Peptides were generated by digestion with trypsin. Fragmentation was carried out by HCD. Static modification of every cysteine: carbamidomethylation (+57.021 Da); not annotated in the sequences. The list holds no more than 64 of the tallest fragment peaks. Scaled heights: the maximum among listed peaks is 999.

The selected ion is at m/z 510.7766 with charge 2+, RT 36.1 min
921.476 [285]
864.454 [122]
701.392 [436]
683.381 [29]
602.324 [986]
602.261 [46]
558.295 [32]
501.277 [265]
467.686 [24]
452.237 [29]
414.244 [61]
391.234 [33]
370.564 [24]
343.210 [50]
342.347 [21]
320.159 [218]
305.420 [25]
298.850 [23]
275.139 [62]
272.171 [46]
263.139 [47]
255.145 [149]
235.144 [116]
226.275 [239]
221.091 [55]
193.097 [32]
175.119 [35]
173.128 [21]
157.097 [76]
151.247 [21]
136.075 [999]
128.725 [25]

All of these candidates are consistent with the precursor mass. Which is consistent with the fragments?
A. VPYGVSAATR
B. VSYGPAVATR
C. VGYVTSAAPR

Candidate C. Matches among the b and y ions: 2 for A, 2 for B and 11 for C.

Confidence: 99%
Annotation: {"136.075": "imm Y", "157.097": "b2", "175.119": "y1", "193.097": "int GY-CO", "221.091": "int GY", "235.144": "int YV-CO", "255.145": "y2-NH3", "263.139": "int YV", "272.171": "y2", "320.159": "b3", "343.210": "y3", "414.244": "y4", "452.237": "y9-H2O^2+", "501.277": "y5", "602.324": "y6", "683.381": "y7-H2O", "701.392": "y7", "864.454": "y8", "921.476": "y9"}